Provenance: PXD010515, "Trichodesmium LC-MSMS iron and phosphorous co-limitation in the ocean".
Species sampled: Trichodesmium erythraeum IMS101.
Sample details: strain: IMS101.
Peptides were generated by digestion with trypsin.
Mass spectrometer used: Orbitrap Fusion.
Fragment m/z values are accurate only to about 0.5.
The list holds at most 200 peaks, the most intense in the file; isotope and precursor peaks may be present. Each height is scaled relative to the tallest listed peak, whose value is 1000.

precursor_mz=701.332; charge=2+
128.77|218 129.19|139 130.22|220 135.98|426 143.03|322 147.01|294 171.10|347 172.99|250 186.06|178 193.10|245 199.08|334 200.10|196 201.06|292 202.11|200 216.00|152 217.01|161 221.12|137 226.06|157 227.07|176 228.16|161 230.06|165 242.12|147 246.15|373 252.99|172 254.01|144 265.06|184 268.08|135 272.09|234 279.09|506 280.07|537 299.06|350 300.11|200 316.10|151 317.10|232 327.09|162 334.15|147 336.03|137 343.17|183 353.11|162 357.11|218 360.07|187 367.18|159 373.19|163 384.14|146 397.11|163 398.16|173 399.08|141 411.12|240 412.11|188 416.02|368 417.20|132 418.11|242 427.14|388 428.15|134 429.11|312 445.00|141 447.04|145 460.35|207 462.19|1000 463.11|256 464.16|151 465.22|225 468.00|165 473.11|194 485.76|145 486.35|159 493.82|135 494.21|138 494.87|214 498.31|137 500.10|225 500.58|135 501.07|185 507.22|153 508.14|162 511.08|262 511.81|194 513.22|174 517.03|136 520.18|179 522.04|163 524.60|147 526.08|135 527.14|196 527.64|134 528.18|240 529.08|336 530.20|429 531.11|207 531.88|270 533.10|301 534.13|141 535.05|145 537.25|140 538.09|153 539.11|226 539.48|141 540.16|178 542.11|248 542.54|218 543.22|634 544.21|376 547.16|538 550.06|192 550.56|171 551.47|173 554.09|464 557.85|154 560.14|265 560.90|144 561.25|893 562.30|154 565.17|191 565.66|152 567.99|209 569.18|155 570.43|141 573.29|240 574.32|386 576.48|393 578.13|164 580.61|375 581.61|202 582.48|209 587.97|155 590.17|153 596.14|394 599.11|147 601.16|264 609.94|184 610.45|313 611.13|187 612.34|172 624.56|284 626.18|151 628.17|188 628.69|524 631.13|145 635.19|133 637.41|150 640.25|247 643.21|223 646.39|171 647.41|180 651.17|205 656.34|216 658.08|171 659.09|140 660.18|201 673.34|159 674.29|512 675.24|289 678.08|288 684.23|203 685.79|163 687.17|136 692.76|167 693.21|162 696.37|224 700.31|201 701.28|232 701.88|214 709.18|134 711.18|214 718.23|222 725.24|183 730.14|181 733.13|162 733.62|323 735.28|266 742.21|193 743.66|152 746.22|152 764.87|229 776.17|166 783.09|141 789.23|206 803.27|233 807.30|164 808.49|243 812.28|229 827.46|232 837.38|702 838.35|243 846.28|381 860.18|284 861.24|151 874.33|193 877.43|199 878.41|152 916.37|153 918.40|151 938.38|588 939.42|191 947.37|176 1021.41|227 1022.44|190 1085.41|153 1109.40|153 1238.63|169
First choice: GDGSM(ox)TYLVSEVK
Match probability: 0.99
Runners-up: n/a
Modifications: oxidation on M5; Bonds covered: 10 of 12; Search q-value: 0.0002; Source protein: Chromophore lyase CpcT/CpeT 1 (cpcT1, Q117G4); Protein positions: 150-162; Organism: Trichodesmium erythraeum; Neutral mass: 1400.649 Da; Residues the ladder does not order: G1-D2, S10-E11
Peak labels:
135.98 → imm Y
147.01 → y1
172.99 → b2
230.06 → b3
246.15 → y2
299.06 → b4-H2O
317.10 → b4
462.19 → y4
463.11 → y4 M+1
543.22 → y9²⁺ or y5-H2O
547.16 → b6-H2O
561.25 → y5
562.30 → y5 M+1
565.17 → b6
674.29 → y6
675.24 → y6 M+1
837.38 → y7
838.35 → y7 M+1
938.38 → y8
939.42 → y8 M+1
1085.41 → y9